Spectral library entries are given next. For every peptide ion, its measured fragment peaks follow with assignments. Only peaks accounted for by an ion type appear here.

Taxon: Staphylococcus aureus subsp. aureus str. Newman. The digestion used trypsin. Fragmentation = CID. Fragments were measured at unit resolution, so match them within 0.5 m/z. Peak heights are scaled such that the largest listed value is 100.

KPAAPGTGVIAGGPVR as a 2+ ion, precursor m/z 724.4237
226.2 (rel. int. 3) <b2>
279.2 (rel. int. 12) <b3-H2O>
297.2 (rel. int. 6) <b3>
350.4 (rel. int. 4) <b4-H2O>
368.2 (rel. int. 13) <b4>
465.5 (rel. int. 3) <b5>
485.2 (rel. int. 5) <y5>
522.5 (rel. int. 3) <b6>
541.0 (rel. int. 15) <y12++>
576.5 (rel. int. 7) <y13++>
595.3 (rel. int. 2) <a7>
623.5 (rel. int. 3) <b7>
660.5 (rel. int. 29) <y15++>
669.6 (rel. int. 10) <y7>
715.6 (rel. int. 100) <precursor-H2O++>
779.7 (rel. int. 2) <b9>
825.6 (rel. int. 7) <y9>
826.6 (rel. int. 3) <y9 M+1>
926.7 (rel. int. 2) <y10>
963.7 (rel. int. 2) <b11>
983.7 (rel. int. 7) <y11>
1062.8 (rel. int. 2) <y12-H2O>
1080.7 (rel. int. 74) <y12>
1081.7 (rel. int. 43) <y12 M+1>
1151.8 (rel. int. 14) <y13>
1152.8 (rel. int. 12) <y13 M+1>
1222.8 (rel. int. 9) <y14>
1223.9 (rel. int. 7) <y14 M+1>
1273.7 (rel. int. 3) <b15>
Chance of being right: 99%